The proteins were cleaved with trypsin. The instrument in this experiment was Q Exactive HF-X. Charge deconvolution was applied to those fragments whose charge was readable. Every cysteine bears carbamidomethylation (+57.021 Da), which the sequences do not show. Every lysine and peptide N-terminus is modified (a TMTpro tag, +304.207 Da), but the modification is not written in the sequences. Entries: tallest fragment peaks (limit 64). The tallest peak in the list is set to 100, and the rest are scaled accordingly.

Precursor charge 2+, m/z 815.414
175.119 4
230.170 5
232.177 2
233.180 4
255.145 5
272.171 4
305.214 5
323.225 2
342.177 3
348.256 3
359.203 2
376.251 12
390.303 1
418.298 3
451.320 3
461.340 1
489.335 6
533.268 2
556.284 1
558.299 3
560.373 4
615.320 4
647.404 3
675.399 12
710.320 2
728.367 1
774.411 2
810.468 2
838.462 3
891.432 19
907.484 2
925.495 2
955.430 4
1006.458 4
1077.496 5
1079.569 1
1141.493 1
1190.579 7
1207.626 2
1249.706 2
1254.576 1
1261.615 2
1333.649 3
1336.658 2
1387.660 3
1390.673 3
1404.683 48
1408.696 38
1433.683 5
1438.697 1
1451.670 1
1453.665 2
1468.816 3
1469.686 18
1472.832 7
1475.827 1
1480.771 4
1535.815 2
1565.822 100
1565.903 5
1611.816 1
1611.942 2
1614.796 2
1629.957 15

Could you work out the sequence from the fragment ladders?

Taking the precursor at m/z 815.414 with its charge of 2+, we get a neutral mass of 1628.813 Da.

We read the y series from the C-terminus, starting from water plus a proton (19.018):
y1 175.119: +156.101 = R
y2 272.171: +97.052 = P
y3 359.203: +87.032 = S
y5 558.299: +199.096 = possibly A + Q
y 955.430: +397.131 = residues not identified by this step
y 1141.493: +186.063 = possibly W, or A + D, or E + G
y 1254.576: +113.083 = L/I
Subtract the last y ion from the whole peptide (MH+): 375.24 = A with the terminal +304.21

b series, read from the N-terminus, starting from a proton (1.007):
b1 376.251: +375.244 = A with the terminal +304.21
b2 489.335: +113.084 = L/I
b3 560.373: +71.038 = A
b4 675.399: +115.026 = D
b5 838.462: +163.063 = Y
b6 925.495: +87.033 = S

b 925.495 plus y 558.299 differs from the neutral mass plus two protons by 147.03 = M(+15.99)

These singly charged ions give only part of the sequence: ALADYSM(ox)<199.096>SPR. Each L may be isoleucine.

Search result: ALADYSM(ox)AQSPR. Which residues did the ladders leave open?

AQ weighs 199.096, for the gap of 199.096.
Whole peptide: calculated 1628.815 Da, measured 1628.813.

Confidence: 99%
Peak assignments:
891.432 y8-CH4SO
376.251 b1
675.399 b4
1190.579 y11-CH4SO
489.335 b2
255.145 y2-NH3
1077.496 y10-CH4SO
305.214 intact tag
955.430 y8
272.171 y2
175.119 y1
1006.458 y9-CH4SO
560.373 b3
348.256 a1
838.462 b5
342.177 y3-NH3
558.299 y5
647.404 a4
810.468 a5
925.495 b6
907.484 b6-H2O
359.203 y3
1207.626 b9-CH4SO
1254.576 y11
461.340 a2
1079.569 b8-CH4SO
728.367 y7-CH4SO
1141.493 y10